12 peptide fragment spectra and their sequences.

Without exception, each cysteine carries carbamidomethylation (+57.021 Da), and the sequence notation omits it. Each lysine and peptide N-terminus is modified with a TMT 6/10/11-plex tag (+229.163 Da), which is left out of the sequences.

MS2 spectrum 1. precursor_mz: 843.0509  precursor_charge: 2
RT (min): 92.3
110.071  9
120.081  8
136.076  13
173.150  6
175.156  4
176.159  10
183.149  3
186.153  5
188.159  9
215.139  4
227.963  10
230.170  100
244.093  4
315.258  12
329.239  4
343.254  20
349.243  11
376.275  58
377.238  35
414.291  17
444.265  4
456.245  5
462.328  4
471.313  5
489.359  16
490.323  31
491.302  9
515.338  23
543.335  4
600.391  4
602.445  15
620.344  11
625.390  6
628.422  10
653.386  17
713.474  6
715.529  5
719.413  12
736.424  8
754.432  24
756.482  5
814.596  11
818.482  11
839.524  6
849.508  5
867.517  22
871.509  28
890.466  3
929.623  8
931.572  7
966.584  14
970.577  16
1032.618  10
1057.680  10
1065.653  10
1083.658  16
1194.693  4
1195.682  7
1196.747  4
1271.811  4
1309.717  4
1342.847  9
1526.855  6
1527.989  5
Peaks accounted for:
m/z 376.275: y1
m/z 489.359: y2
m/z 602.445: y3
m/z 715.529: y4
m/z 814.596: y5
m/z 929.623: y6
m/z 1057.680: y7
m/z 1271.811: y9
m/z 1342.847: y10
m/z 343.254: b1
m/z 414.291: b2
m/z 515.338: b3
m/z 628.422: b4
m/z 756.482: b5
m/z 871.509: b6
m/z 970.577: b7
m/z 1083.658: b8
m/z 1196.747: b9
m/z 1065.653: b8-H2O
m/z 315.258: a1
m/z 456.245: int(IQDV)
m/z 230.170: whole tag
Suggested sequence: LATIQDVILLK
Reliability: firm

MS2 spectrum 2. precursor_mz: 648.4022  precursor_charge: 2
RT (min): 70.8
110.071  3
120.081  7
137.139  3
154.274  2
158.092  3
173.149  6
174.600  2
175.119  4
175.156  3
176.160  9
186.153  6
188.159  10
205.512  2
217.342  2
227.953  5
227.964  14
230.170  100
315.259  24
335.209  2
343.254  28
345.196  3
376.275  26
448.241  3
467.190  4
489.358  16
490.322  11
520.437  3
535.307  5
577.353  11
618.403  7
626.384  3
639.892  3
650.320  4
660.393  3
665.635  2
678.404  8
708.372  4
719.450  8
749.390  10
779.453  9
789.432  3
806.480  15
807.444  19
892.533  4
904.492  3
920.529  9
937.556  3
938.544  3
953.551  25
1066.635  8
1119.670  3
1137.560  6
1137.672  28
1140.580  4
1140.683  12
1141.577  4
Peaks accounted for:
m/z 376.275: y1
m/z 489.358: y2
m/z 618.403: y3
m/z 719.450: y4
m/z 806.480: y5
m/z 953.551: y6
m/z 343.254: b1
m/z 490.322: b2
m/z 577.353: b3
m/z 678.404: b4
m/z 807.444: b5
m/z 920.529: b6
m/z 660.393: b4-H2O
m/z 789.432: b5-H2O
m/z 315.259: a1
m/z 779.453: a5
m/z 892.533: a6
m/z 639.892: prec-NH3 2+
m/z 120.081: imm(F)
m/z 230.170: whole tag
Suggested sequence: LFSTELK
Reliability: firm

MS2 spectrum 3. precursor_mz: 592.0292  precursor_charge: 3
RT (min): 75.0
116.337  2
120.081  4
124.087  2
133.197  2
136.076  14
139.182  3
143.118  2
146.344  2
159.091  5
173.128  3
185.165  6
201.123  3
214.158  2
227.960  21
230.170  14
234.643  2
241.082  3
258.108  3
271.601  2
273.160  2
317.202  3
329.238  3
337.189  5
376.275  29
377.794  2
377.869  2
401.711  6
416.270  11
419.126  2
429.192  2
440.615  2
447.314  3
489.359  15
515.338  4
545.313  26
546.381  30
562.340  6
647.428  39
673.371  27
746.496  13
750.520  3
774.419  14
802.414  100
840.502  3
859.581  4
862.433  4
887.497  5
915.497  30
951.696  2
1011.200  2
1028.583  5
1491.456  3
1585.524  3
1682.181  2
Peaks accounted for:
m/z 376.275: y1
m/z 489.359: y2
m/z 546.381: y3
m/z 647.428: y4
m/z 746.496: y5
m/z 859.581: y6
m/z 317.202: b1
m/z 416.270: b2
m/z 545.313: b3
m/z 673.371: b4
m/z 802.414: b5
m/z 915.497: b6
m/z 1028.583: b7
m/z 774.419: a5
m/z 887.497: a6
m/z 173.128: int(VT-CO)
m/z 201.123: int(VT)
m/z 258.108: int(EQ)
m/z 230.170: whole tag
Suggested sequence: SVEQEILVTGIK
Reliability: firm

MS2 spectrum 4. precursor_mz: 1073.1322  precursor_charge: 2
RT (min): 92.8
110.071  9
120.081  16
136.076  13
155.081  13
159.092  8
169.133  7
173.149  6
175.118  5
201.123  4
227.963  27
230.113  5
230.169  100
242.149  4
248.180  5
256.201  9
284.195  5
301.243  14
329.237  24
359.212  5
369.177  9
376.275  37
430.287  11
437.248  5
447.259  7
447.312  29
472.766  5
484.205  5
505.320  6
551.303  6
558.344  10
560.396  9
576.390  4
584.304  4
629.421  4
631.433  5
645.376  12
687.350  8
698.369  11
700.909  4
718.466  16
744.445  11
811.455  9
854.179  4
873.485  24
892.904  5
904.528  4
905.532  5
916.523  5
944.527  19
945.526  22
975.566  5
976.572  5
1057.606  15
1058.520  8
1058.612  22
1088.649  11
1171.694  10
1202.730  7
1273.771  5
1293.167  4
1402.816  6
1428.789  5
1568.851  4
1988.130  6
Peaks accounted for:
m/z 376.275: y1
m/z 447.312: y2
m/z 560.396: y3
m/z 631.433: y4
m/z 718.466: y5
m/z 904.528: y7
m/z 975.566: y8
m/z 1088.649: y9
m/z 329.237: b1
m/z 430.287: b2
m/z 558.344: b3
m/z 645.376: b4
m/z 744.445: b5
m/z 873.485: b6
m/z 944.527: b7
m/z 1057.606: b8
m/z 301.243: a1
m/z 916.523: a7
m/z 230.169: whole tag
m/z 945.526: b7 iso1
m/z 976.572: y8 iso1
Suggested sequence: VTQSVEAILAADSAIAK
Reliability: firm

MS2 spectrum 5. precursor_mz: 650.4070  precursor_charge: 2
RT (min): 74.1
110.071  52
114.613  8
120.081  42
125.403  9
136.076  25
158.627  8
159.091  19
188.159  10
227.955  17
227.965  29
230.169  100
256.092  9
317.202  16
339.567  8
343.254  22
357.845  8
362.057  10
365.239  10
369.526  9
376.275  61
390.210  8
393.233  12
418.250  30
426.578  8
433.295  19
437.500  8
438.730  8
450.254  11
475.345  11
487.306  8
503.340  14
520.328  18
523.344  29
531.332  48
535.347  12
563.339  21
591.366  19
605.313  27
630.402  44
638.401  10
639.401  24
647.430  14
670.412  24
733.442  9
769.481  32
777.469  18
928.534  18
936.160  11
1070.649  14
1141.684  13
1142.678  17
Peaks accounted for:
m/z 376.275: y1
m/z 523.344: y2
m/z 670.412: y3
m/z 769.481: y4
m/z 317.202: b1
m/z 418.250: b2
m/z 531.332: b3
m/z 630.402: b4
m/z 777.469: b5
m/z 503.340: a3
m/z 120.081: imm(F)
m/z 230.169: whole tag
Suggested sequence: STIVFFK
Reliability: firm

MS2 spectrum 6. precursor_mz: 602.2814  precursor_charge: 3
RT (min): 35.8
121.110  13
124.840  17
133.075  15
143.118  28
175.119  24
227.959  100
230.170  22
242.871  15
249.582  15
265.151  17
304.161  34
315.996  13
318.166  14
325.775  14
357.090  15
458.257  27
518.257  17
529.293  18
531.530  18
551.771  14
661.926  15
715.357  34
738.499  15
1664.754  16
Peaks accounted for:
m/z 175.119: y1
m/z 304.161: y2
m/z 518.257: y4
m/z 458.257: b2
m/z 529.293: b3
m/z 715.357: b5
m/z 230.170: whole tag
Suggested sequence: NNAADNANASDVDER
Reliability: good

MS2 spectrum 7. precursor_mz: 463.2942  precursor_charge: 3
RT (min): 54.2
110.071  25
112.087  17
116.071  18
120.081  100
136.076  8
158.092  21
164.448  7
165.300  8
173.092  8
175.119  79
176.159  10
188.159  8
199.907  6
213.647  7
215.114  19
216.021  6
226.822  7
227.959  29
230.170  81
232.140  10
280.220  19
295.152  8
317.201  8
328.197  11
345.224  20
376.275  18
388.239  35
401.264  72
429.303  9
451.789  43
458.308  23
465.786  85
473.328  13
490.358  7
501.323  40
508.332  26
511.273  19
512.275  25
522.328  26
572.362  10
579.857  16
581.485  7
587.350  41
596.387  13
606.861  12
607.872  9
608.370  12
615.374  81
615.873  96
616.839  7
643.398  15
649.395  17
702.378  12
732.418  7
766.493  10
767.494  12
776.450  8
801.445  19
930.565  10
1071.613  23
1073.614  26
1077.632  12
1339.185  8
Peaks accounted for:
m/z 175.119: y1
m/z 232.140: y2
m/z 345.224: y3
m/z 458.308: y4
m/z 587.350: y5
m/z 702.378: y6
m/z 801.445: y7
m/z 401.264: b3 2+
m/z 930.565: b4
m/z 465.786: b4 2+
m/z 522.328: b5 2+
m/z 158.092: y1-NH3
m/z 215.114: y2-NH3
m/z 328.197: y3-NH3
m/z 112.087: imm(R-NH3)
m/z 230.170: whole tag
Suggested sequence: KVDEIIGR
Reliability: firm

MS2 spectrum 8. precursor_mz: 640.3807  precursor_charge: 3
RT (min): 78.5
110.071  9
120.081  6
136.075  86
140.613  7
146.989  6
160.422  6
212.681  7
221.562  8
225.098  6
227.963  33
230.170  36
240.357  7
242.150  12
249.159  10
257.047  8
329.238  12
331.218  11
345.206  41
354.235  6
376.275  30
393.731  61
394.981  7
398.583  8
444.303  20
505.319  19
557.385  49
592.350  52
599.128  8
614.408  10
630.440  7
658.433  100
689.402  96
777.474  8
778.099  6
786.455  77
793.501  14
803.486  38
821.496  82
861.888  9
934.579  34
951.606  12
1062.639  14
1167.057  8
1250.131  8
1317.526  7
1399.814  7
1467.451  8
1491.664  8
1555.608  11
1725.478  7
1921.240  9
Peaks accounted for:
m/z 376.275: y1
m/z 505.319: y2
m/z 592.350: y3
m/z 689.402: y4
m/z 345.206: y4 2+
m/z 786.455: y5
m/z 393.731: y5 2+
m/z 331.218: b1
m/z 444.303: b2
m/z 557.385: b3
m/z 658.433: b4
m/z 821.496: b5
m/z 934.579: b6
m/z 1062.639: b7
m/z 803.486: b5-H2O
m/z 630.440: a4
m/z 793.501: a5
m/z 242.150: int(LQ)
m/z 136.075: imm(Y)
m/z 230.170: whole tag
Suggested sequence: TLLTYLQAPPSEK
Reliability: firm

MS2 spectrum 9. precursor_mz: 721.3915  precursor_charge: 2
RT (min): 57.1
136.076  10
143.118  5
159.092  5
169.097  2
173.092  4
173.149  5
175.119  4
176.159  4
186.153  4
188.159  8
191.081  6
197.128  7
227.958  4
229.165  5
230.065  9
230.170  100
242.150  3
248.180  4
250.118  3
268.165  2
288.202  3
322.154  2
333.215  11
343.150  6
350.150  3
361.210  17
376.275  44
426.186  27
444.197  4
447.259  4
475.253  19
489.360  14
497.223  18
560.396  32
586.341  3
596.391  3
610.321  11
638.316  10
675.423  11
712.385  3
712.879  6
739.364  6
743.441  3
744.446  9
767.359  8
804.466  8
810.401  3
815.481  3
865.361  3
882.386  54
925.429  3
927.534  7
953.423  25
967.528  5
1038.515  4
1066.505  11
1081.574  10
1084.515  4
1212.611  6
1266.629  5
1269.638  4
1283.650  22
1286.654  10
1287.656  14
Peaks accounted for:
m/z 376.275: y1
m/z 489.360: y2
m/z 560.396: y3
m/z 675.423: y4
m/z 804.466: y5
m/z 967.528: y6
m/z 1081.574: y7
m/z 361.210: b1
m/z 475.253: b2
m/z 638.316: b3
m/z 767.359: b4
m/z 882.386: b5
m/z 953.423: b6
m/z 1066.505: b7
m/z 865.361: b5-NH3
m/z 333.215: a1
m/z 447.259: a2
m/z 610.321: a3
m/z 739.364: a4
m/z 925.429: a6
m/z 1038.515: a7
m/z 712.385: prec-H2O 2+
m/z 712.879: prec-NH3 2+
m/z 136.076: imm(Y)
m/z 230.170: whole tag
Suggested sequence: MNYEDAIK
Reliability: firm

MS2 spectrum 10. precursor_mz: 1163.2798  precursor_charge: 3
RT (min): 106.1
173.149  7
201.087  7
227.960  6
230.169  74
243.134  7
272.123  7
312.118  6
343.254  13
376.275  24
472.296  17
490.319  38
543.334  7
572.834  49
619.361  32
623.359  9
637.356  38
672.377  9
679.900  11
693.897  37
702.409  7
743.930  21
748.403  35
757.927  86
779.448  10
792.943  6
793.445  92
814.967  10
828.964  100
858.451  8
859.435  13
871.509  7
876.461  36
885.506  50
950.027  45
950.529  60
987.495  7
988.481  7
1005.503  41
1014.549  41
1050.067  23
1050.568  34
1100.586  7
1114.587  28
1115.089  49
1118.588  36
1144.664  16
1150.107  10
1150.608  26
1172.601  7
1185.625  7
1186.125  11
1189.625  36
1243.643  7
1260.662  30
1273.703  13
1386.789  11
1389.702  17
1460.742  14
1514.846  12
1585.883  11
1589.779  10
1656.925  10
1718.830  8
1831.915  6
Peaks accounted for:
m/z 376.275: y1
m/z 490.319: y2
m/z 619.361: y3
m/z 748.403: y4
m/z 876.461: y5
m/z 1005.503: y6
m/z 1118.588: y7
m/z 1189.625: y8
m/z 1260.662: y9
m/z 1389.702: y10
m/z 1460.742: y11
m/z 1589.779: y12
m/z 1718.830: y13
m/z 1831.915: y14
m/z 987.495: y16 2+
m/z 343.254: b1
m/z 472.296: b2
m/z 543.334: b3
m/z 672.377: b4
m/z 1144.664: b6
m/z 572.834: b6 2+
m/z 1273.703: b7
m/z 637.356: b7 2+
m/z 1386.789: b8
m/z 693.897: b8 2+
m/z 1514.846: b9
m/z 757.927: b9 2+
m/z 1585.883: b10
m/z 793.445: b10 2+
m/z 1656.925: b11
m/z 828.964: b11 2+
m/z 885.506: b12 2+
m/z 950.027: b13 2+
m/z 1014.549: b14 2+
m/z 1050.067: b15 2+
m/z 1114.587: b16 2+
m/z 1150.107: b17 2+
m/z 1185.625: b18 2+
m/z 858.451: y5-H2O
m/z 859.435: y5-NH3
m/z 988.481: y6-NH3
m/z 1100.586: y7-H2O
m/z 1243.643: y9-NH3
m/z 201.087: int(EA)
m/z 243.134: int(EL)
m/z 272.123: int(AEA)
m/z 230.169: whole tag
m/z 950.529: b13 2+ iso1
m/z 1050.568: b15 2+ iso1
m/z 1115.089: b16 2+ iso1
m/z 1186.125: b18 2+ iso1
Suggested sequence: LEAEKDELQAALEEAEAALEQEENK
Reliability: firm

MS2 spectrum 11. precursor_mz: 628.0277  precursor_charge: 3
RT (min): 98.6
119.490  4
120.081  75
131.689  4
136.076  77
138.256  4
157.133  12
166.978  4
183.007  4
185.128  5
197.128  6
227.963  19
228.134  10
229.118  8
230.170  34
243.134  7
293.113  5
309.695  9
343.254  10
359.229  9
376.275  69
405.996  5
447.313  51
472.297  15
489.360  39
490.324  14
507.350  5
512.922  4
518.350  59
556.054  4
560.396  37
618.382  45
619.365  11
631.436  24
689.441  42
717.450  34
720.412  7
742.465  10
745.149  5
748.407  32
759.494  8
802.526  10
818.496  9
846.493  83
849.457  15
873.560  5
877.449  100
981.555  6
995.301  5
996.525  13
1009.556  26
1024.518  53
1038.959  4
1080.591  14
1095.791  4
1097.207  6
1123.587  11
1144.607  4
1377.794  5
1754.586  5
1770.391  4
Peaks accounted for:
m/z 376.275: y1
m/z 447.313: y2
m/z 518.350: y3
m/z 631.436: y4
m/z 759.494: y5
m/z 343.254: b1
m/z 472.297: b2
m/z 619.365: b3
m/z 748.407: b4
m/z 877.449: b5
m/z 1024.518: b6
m/z 1123.587: b7
m/z 742.465: y5-NH3
m/z 720.412: a4
m/z 849.457: a5
m/z 996.525: a6
m/z 157.133: int(LA-CO)
m/z 185.128: int(LA)
m/z 228.134: int(VQ)
m/z 120.081: imm(F)
m/z 230.170: whole tag
Suggested sequence: LEFEEFVQLAAK
Reliability: firm

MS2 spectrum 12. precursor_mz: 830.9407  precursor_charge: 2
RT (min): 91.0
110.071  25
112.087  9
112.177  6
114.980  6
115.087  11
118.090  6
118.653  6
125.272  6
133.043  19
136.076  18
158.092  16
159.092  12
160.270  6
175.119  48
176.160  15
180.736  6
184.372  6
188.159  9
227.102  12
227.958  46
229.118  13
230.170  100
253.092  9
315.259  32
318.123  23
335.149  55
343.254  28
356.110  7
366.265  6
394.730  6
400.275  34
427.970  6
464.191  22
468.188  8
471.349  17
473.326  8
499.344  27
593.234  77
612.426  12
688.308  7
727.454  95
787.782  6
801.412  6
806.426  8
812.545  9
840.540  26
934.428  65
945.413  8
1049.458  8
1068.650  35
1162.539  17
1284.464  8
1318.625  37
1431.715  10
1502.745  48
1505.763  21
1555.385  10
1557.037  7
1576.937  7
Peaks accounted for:
m/z 175.119: y1
m/z 335.149: y2
m/z 464.191: y3
m/z 593.234: y4
m/z 934.428: y7
m/z 1049.458: y8
m/z 1162.539: y9
m/z 1318.625: y11
m/z 343.254: b1
m/z 400.275: b2
m/z 499.344: b3
m/z 612.426: b4
m/z 727.454: b5
m/z 840.540: b6
m/z 1068.650: b8
m/z 158.092: y1-NH3
m/z 318.123: y2-NH3
m/z 315.259: a1
m/z 471.349: a3
m/z 812.545: a6
m/z 229.118: int(LD)
m/z 112.087: imm(R-NH3)
m/z 133.043: imm(C(cam))
m/z 230.170: whole tag
Suggested sequence: LGVLDLLDEECR
Reliability: firm

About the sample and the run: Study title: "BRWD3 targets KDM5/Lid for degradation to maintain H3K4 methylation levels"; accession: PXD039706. Species of origin: Drosophila melanogaster. The study asks how the Cul4-DDB1 substrate receptor BRWD3 controls H3K4 methylation in Drosophila. Anti-HA immunoprecipitates from embryos expressing BRWD3-HA and from Oregon-R control embryos (three biological replicates each) were TMT-labelled, pooled and analysed together to find BRWD3 interactors. Conditions of this sample: material: embryos; time: 18-24 h after egg laying; extract: anti-HA immunoprecipitation; mixed conditions: BRWD3-HA IP and Oregon-R control IP, 3 replicates each. The digestion used trypsin. Fragmentation by HCD; spectra measured on Orbitrap Fusion.